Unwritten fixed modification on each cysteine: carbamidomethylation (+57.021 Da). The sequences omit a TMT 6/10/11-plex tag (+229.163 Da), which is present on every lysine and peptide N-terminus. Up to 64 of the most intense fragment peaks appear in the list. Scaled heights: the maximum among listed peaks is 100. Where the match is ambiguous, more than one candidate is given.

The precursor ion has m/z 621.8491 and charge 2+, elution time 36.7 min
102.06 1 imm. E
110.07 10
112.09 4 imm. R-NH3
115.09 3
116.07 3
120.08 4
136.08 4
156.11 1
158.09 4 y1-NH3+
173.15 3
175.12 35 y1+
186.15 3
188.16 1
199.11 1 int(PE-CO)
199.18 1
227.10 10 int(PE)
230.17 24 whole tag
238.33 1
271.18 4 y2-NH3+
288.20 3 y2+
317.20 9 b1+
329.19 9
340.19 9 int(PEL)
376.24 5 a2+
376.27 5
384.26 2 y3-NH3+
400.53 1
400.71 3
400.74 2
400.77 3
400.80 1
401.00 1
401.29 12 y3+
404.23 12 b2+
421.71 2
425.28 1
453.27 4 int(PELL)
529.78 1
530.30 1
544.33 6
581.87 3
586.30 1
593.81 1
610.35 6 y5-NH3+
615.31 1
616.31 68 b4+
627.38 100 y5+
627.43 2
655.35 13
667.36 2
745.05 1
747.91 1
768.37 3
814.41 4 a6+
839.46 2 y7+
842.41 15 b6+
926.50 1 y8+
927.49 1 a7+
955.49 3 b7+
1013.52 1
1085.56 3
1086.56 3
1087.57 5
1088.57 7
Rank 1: SSPDPELLR - 99%
Elemental formula: C51[13C]4H92N13[15N]O18
Calculated monoisotopic mass: 1241.6819 Da
Precursor error: +1.4 ppm
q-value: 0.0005
Observed mass: 1241.684 Da

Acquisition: Species: Rattus norvegicus. The protease here was trypsin. Precursors were fragmented using HCD; instrument: Q Exactive.